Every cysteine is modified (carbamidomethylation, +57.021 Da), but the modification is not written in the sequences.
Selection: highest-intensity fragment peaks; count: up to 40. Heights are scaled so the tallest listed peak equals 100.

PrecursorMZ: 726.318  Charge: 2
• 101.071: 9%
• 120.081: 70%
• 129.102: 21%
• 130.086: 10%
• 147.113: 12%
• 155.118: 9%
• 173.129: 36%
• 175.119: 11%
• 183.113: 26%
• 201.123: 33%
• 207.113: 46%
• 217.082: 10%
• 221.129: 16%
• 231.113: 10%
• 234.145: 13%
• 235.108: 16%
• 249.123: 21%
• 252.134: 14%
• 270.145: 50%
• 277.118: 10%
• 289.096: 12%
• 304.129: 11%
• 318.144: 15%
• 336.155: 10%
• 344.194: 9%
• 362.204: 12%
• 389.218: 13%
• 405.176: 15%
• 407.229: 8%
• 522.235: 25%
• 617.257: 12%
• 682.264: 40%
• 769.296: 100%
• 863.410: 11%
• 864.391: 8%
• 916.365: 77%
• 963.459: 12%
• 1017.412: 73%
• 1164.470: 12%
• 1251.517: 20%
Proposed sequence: LSSFTFSCCQSK
Posterior probability: 99%
Elemental formula: C61H94N16O21S2 | Cleavages seen: 10 of 11 | Protein: UPAR/Ly6 domain-containing protein (A0A8C4GP85) | Protein's organism: Dicentrarchus labrax | Precursor neutral mass: 1450.621 Da
Interpreted peaks:
• 101.071: 9% = imm. Q
• 120.081: 70% = imm. F
• 129.102: 21% = y1-H2O
• 130.086: 10% = y1-NH3
• 147.113: 12% = y1
• 155.118: 9% = ?
• 173.129: 36% = a2
• 175.119: 11% = ?
• 183.113: 26% = b2-H2O
• 201.123: 33% = b2
• 207.113: 46% = internal SF-CO
• 217.082: 10% = ?
• 221.129: 16% = internal FT-CO
• 231.113: 10% = internal FT-H2O
• 234.145: 13% = y2
• 235.108: 16% = internal SF
• 249.123: 21% = internal FT
• 252.134: 14% = ?
• 270.145: 50% = b3-H2O
• 277.118: 10% = ?
• 289.096: 12% = internal CQ
• 304.129: 11% = ?
• 318.144: 15% = internal SFT-H2O
• 336.155: 10% = internal SFT
• 344.194: 9% = y3-H2O
• 362.204: 12% = y3
• 389.218: 13% = ?
• 405.176: 15% = ?
• 407.229: 8% = ?
• 522.235: 25% = y4
• 617.257: 12% = y10-H2O++
• 682.264: 40% = y5
• 769.296: 100% = y6
• 863.410: 11% = ?
• 864.391: 8% = ?
• 916.365: 77% = y7
• 963.459: 12% = ?
• 1017.412: 73% = y8
• 1164.470: 12% = y9
• 1251.517: 20% = y10

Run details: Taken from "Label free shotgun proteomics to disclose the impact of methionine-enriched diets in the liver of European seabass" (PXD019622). Sample from Dicentrarchus labrax. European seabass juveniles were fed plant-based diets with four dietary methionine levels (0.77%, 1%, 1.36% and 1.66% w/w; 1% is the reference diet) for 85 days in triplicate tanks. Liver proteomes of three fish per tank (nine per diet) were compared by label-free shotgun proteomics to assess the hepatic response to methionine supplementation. Proteolysis: trypsin. Data acquired on Q Exactive.